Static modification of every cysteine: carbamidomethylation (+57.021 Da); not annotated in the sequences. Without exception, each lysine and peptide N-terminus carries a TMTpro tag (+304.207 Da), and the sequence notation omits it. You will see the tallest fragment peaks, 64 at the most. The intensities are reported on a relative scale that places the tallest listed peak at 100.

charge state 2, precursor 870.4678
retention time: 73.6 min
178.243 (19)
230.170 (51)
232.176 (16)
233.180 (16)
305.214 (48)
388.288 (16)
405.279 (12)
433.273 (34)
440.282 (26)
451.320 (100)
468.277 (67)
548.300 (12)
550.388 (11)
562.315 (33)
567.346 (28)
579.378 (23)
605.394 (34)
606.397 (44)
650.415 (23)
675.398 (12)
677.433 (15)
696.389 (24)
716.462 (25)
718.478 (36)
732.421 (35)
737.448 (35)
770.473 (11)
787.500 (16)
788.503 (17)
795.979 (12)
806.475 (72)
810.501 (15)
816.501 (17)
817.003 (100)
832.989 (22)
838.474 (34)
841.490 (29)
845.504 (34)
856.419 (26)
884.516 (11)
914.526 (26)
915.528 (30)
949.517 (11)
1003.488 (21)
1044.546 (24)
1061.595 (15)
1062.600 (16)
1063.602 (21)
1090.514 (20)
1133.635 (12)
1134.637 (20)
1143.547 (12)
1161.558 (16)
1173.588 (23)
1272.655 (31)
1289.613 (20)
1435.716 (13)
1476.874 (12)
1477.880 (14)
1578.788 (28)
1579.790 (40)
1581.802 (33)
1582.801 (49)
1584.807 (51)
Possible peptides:
- YVECFSAQK (0.99)
Modifications: only the fixed ones; Monoisotopic mass: 1738.9209 Da; Intensity explained: 33%; Bonds covered: 8 of 8; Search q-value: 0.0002; Organism: Homo sapiens; Stretches of unproven order: none
Explained peaks:
305.214	cleaved tag
440.282	a1
451.320	y1
468.277	b1
567.346	b2
579.378	y2
650.415	y3
696.389	b3
737.448	y4
856.419	b4
884.516	y5
1003.488	b5
1044.546	y6
1090.514	b6
1143.547	b7-H2O
1161.558	b7
1173.588	y7
1272.655	y8
1289.613	b8

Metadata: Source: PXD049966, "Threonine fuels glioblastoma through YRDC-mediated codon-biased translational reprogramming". The sample was prepared from Homo sapiens. Experimental condition: strain: GSC456; material: glioblastoma stem cells; health: glioblastoma; fraction: 04. The peptides result from digestion with trypsin. Acquired on Orbitrap Fusion Lumos with HCD.